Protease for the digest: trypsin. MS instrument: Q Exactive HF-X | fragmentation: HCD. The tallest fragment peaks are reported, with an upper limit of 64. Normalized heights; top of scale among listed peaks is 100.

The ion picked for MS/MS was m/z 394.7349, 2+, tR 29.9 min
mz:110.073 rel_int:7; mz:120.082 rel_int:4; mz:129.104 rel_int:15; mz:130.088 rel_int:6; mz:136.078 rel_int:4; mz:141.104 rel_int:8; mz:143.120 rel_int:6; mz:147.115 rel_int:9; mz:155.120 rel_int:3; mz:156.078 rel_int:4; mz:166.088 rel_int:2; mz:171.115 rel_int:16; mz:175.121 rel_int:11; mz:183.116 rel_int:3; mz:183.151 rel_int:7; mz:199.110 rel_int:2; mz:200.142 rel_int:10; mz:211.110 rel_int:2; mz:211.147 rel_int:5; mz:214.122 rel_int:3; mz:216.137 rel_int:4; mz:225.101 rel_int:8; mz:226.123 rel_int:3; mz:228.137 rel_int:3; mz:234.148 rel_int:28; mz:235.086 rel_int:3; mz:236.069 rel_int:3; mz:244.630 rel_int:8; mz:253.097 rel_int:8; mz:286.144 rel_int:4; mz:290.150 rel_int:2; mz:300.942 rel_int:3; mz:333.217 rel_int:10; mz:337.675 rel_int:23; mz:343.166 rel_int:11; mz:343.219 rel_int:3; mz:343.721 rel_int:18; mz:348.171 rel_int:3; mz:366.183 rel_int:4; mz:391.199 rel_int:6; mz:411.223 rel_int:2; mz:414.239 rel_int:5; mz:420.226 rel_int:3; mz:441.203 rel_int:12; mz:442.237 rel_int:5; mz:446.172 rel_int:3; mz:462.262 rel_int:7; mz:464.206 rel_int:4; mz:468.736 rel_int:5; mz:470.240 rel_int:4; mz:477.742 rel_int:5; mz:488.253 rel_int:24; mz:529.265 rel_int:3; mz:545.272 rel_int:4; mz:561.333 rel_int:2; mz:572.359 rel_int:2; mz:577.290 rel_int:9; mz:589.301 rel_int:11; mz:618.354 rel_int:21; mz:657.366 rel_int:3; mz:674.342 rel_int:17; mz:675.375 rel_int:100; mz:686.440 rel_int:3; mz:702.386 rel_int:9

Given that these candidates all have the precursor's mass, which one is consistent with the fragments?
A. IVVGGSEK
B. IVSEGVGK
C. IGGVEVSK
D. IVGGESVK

Select C (IGGVEVSK).

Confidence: 99%
Labelled peaks:
- y1-H2O, 129.104
- y1-NH3, 130.088
- a2, 143.120
- y1, 147.115
- b2, 171.115
- a3, 200.142
- int(GGV), 214.122
- y2-H2O, 216.137
- b3, 228.137
- y2, 234.148
- int(GVE), 286.144
- y3, 333.217
- int(GGVE), 343.166
- y4, 462.262
- y5, 561.333
- y6, 618.354
- y7-H2O, 657.366
- y7, 675.375